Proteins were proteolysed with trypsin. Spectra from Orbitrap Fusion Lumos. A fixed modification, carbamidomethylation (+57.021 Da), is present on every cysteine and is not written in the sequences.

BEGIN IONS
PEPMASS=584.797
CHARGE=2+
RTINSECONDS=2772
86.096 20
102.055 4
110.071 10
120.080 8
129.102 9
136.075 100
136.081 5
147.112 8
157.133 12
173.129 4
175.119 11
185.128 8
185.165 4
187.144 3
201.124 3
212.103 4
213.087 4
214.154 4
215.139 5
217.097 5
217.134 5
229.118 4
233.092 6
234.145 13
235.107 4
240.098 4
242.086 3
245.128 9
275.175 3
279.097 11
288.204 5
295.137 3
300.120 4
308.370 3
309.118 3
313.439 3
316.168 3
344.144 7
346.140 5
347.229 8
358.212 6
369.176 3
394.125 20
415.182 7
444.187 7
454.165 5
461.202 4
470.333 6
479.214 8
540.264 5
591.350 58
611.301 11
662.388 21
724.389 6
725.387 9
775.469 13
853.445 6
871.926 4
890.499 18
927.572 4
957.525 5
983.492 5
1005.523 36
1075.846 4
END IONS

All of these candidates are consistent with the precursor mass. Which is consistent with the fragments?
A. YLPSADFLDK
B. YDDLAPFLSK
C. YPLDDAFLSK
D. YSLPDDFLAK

Candidate B.

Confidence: 99%
Fragment ions:
136.075 → imm Y
591.350 → y5
1005.523 → y9
662.388 → y6
86.096 → imm L/I
394.125 → b3
890.499 → y8
234.145 → y2
775.469 → y7
157.133 → int. LA-CO
279.097 → b2
129.102 → y1-H2O
245.128 → int. PF
347.229 → y3
120.080 → imm F
147.112 → y1
185.128 → int. LA
344.144 → int. DDL
415.182 → int. DDLA
358.212 → int. PFL
217.134 → int. PF-CO
229.118 → int. DL
173.129 → int. LS-CO
201.124 → int. LS
316.168 → int. APF